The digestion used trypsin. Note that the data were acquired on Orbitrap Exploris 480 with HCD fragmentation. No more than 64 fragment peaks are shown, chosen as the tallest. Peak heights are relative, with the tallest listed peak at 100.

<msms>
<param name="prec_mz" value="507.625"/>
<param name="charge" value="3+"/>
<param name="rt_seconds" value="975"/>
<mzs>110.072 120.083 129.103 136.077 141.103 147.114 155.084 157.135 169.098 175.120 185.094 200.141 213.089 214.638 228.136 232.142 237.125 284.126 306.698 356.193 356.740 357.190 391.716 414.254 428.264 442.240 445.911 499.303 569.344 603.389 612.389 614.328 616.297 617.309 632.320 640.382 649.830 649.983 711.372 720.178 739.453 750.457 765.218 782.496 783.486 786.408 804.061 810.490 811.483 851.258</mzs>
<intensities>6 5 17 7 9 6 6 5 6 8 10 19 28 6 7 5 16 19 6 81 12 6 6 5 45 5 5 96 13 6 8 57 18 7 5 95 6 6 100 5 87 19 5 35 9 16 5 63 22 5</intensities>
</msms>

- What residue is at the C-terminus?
  R (arginine).

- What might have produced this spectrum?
  LREVAAVAPDAPVGR
Estimated confidence: 99%

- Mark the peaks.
  - 499.303: y5
- 640.382: b6
- 739.453: b7
- 356.193: y7^2+
- 810.490: b8
- 614.328: y6
- 428.264: y4
- 782.496: a8
- 213.089: internal-PD
- 284.126: internal-APD
- 569.344: b5
- 185.094: internal-PD-CO
- 141.103: internal-AP-CO
- 612.389: a6
- 175.120: y1
- 391.716: y8^2+
- 214.638: y4^2+
- 169.098: internal-AP
- 232.142: y2

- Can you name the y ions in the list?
  y1, y2, y4, y5, y6, y7 and y8.